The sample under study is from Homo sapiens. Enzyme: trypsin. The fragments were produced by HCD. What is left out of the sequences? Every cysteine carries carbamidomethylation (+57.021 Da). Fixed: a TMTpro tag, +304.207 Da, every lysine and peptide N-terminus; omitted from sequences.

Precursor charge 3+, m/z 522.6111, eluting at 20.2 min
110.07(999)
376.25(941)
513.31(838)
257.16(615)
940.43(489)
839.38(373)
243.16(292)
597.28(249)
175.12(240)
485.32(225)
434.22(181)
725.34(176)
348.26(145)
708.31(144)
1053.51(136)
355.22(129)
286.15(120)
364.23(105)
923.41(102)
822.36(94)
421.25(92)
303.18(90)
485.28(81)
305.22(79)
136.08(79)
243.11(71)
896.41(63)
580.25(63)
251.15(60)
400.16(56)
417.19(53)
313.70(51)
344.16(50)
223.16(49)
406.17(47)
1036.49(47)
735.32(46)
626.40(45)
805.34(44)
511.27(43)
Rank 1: AHLTNQYMQR [0.99]
Modified residues: only the fixed ones | Intensity explained: 93% | Order not shown by the fragments: none
Ion assignments: 110.07 immonium H, 136.08 immonium Y, 175.12 y1, 223.16 internal HL-CO, 243.11 internal NQ, 251.15 internal HL, 257.16 b2^2, 286.15 y2-NH3, 303.18 y2, 305.22 cleaved tag, 313.70 b3^2, 344.16 internal TNQ, 348.26 a1, 355.22 b4-H2O^2, 364.23 b4^2, 376.25 b1, 406.17 internal NQY, 417.19 y3-NH3, 421.25 b5^2, 434.22 y3, 485.28 b6^2, 485.32 a2, 513.31 b2, 580.25 y4-NH3, 597.28 y4, 626.40 b3, 708.31 y5-NH3, 725.34 y5, 822.36 y6-NH3, 839.38 y6, 923.41 y7-NH3, 940.43 y7, 1036.49 y8-NH3, 1053.51 y8